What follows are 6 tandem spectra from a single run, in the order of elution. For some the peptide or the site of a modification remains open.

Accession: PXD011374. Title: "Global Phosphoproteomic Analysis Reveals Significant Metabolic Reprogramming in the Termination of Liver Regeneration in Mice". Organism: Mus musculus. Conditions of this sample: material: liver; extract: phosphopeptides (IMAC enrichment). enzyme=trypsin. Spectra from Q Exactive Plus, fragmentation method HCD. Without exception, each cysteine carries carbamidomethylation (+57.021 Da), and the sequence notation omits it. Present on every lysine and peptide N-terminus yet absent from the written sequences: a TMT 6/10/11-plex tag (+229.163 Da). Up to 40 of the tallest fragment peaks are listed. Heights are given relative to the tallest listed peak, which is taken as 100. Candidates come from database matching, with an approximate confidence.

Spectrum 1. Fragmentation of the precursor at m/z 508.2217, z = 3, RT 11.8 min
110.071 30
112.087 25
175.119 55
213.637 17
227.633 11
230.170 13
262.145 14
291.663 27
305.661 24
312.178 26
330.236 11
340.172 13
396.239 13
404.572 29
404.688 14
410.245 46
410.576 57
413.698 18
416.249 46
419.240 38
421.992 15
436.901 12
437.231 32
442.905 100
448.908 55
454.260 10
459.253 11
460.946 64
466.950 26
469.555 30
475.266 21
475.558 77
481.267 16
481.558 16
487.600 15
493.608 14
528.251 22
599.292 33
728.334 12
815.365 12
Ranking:
#1 SHS[+79.9663]SSEASEHR (moderate, 75%)
#2 SHSS[+79.9663]SEASEHR (very low, 20%)
From protein: AHNAK nucleoprotein 2 (Ahnak2, A0A7N9VR94)
Residues: 270-280
Species: Mus musculus
Precursor neutral mass: 1521.643 Da
Peak labels (best match):
ion	m/z
H immonium	110.071
R-NH3 immonium	112.087
y1+	175.119
b2++	227.633
tag ion	230.170
b3-H3PO4++	262.145
b4-H3PO4++	305.661
y2+	312.178
b6-H3PO4++	413.698
b2+	454.260
parent-H3PO4+++	475.558
y4+	528.251
y5+	599.292
y6+	728.334
y7+	815.365

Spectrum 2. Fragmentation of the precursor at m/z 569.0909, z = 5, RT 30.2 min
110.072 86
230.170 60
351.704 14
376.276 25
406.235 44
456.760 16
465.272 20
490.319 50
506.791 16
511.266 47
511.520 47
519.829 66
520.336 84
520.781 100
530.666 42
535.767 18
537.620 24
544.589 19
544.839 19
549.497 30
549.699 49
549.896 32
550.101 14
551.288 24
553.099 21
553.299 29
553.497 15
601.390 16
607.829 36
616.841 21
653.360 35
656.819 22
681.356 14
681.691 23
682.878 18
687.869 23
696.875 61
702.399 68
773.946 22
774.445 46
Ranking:
#1 VGGRPDTQPPASHLCRT[+79.9663]PDNK (very high, 98%)
Bonds covered: 8 of 20
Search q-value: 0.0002
From protein: DNA helicase B (Helb, Q6NVF4)
Residues: 949-969
Species: Mus musculus
Precursor neutral mass: 2840.418 Da
Stretches of unproven order: V1-D6, Q8-A11, L14-T17, P18-D19
Peak labels:
ion	m/z
H immonium	110.072
tag ion	230.170
y4++	351.704
y1+	376.276
b6++	406.235
b7++	456.760
y2+	490.319
parent-H3PO4^5	549.497
parent-H3PO4^5 M+1	549.699
parent-H3PO4^5 M+2	549.896
parent-H3PO4^5 M+3	550.101
y7-H3PO4++	551.288
y8-H3PO4++	607.829
b11++	653.360
y8++	656.819
b12-H2O++	687.869
b12++	696.875
y4+	702.399

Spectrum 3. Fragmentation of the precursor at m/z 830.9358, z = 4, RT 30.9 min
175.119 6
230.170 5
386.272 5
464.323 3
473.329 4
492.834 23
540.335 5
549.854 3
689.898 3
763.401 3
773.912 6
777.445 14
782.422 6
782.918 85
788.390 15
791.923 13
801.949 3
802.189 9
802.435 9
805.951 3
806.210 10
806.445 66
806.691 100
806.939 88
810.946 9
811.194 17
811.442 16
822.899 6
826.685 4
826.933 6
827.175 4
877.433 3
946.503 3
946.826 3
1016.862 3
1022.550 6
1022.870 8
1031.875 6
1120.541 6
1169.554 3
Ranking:
#1 RPPKGEEGS[+79.9663]EEEETENGPKPK (moderate, 80%)
#2 RPPKGEEGSEEEET[+79.9663]ENGPKPK (very low, 5%)
From protein: RNA polymerase-associated protein CTR9 homolog (Ctr9, Q62018)
Residues: 962-982
Species: Mus musculus
Precursor neutral mass: 3319.714 Da
Peak labels (best match):
ion	m/z
tag ion	230.170
b1+	386.272
y4++	464.323
y2+	473.329
y5++	492.834
y6++	549.854
b9-H3PO4++	689.898
parent-H3PO4++++	806.445
parent-H3PO4++++ M+1	806.691
parent-H3PO4++++ M+2	806.939
parent-NH3++++	826.685
parent-NH3++++ M+1	826.933

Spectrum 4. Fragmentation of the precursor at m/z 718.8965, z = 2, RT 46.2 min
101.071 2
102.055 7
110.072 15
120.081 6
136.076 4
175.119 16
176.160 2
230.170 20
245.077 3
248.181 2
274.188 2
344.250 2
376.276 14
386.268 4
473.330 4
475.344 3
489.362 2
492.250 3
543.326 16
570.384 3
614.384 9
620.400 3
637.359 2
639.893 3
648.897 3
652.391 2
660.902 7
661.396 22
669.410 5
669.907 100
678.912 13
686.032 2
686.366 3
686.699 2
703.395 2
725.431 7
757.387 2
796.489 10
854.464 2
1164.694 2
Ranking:
#1 RIDIS[+79.9663]PSALR (high, 90%)
Bonds covered: 4 of 9
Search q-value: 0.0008
From protein: Bcl-2-associated transcription factor 1 (Bclaf1, Q8K019)
Residues: 652-661
Species: Mus musculus
Precursor neutral mass: 1435.778 Da
Stretches of unproven order: I2-D3, I4-S5, P6-L9
Peak labels:
ion	m/z
y1+	175.119
tag ion	230.170
b1+	386.268
y5+	543.326
b3+	614.384
parent-H3PO4++	669.907
y7-H3PO4+	725.431
b5-H3PO4+	796.489
b9-H3PO4+	1164.694

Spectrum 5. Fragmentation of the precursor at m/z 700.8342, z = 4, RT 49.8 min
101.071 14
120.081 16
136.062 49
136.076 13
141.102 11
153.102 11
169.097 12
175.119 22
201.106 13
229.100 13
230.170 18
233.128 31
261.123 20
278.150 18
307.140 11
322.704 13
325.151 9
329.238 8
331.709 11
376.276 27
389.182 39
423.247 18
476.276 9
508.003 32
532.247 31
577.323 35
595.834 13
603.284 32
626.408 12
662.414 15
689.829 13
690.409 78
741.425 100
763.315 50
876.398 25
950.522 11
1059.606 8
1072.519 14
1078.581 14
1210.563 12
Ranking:
#1 VM[+15.9949]TIPYQPMPASS[+79.9663]PVICAGGQDR (moderate, 80%)
#2 VM[+15.9949]TIPYQPMPAS[+79.9663]SPVICAGGQDR (very low, 15%)
From protein: Poly(rC)-binding protein 1 (Pcbp1, P60335)
Residues: 178-200
Species: Mus musculus
Precursor neutral mass: 2799.308 Da
Peak labels (best match):
ion	m/z
Q immonium	101.071
Y immonium	136.076
y1+	175.119
tag ion	230.170
b1+	329.238
int(PYQ)	389.182
b2+	476.276
y5+	532.247
b3+	577.323
y6+	603.284
b4-CH4SO+	626.408
a4+	662.414
b4+	690.409
y7+	763.315
y8+	876.398
b6+	950.522
y10+	1072.519
b7+	1078.581

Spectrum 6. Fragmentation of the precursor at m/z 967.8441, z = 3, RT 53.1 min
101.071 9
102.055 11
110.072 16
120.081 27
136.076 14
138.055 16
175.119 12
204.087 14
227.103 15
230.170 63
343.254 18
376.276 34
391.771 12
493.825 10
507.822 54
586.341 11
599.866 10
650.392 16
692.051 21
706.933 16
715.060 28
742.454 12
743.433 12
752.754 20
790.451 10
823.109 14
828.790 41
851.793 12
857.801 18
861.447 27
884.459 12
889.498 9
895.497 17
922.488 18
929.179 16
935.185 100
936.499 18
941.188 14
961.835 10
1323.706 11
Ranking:
#1 LNEAKPSTIATSMRDSLIDS[+79.9663]LT (very low, 35%)
#2 LNEAKPSTIATSMRDS[+79.9663]LIDSLT (very low, 25%)
#3 LNEAKPSTIATS[+79.9663]MRDSLIDSLT (very low, 20%)
#4 LNEAKPSTIAT[+79.9663]SMRDSLIDSLT (very low, 5%)
From protein: Eukaryotic translation initiation factor 6 (Eif6, O55135)
Residues: 224-245
Species: Mus musculus
Precursor neutral mass: 2900.510 Da
Peak labels (best match):
ion	m/z
y1-H2O+	102.055
tag ion	230.170
b1+	343.254
b5++	507.822
b3+	586.341
b7++	599.866
b8++	650.392
b9++	706.933
b10++	742.454
parent-H3PO4+++	935.185
parent-H2O+++	961.835